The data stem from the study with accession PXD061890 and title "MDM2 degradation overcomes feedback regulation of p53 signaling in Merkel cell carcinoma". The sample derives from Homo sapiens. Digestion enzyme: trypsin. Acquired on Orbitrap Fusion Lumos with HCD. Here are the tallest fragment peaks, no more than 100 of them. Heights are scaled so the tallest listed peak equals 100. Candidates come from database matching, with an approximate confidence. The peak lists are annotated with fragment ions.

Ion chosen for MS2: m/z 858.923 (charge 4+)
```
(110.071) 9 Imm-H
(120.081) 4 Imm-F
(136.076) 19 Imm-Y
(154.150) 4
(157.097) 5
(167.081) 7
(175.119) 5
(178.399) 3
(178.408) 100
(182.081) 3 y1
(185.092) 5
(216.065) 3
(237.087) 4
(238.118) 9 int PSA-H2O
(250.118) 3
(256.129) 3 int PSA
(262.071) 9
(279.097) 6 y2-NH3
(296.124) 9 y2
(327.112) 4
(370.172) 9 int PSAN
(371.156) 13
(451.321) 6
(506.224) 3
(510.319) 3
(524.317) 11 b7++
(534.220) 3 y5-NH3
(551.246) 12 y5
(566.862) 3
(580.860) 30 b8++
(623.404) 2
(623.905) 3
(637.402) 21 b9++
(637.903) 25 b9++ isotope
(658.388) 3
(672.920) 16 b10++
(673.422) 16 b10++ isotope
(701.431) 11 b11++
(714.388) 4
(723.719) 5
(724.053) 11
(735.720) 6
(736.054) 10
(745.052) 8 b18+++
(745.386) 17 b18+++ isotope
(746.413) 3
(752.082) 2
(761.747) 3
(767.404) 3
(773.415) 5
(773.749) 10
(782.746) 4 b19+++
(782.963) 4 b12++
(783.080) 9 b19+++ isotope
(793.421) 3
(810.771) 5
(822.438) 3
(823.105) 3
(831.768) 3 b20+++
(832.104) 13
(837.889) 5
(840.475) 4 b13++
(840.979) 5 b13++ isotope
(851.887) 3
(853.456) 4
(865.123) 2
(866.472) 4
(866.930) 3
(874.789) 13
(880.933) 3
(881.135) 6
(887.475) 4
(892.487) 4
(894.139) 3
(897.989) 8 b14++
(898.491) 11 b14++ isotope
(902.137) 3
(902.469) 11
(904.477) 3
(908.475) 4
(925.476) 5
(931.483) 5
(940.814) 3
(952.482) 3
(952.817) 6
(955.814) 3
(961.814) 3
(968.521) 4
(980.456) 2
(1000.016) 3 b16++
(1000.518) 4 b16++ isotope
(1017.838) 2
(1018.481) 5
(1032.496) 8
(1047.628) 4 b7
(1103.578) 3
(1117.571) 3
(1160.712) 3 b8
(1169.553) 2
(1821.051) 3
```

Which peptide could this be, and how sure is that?
1. (tmtpro)-RPYGVGLLIAGYDDM(ox)GPHIFQTC(cam)PSANY (prob. 0.95)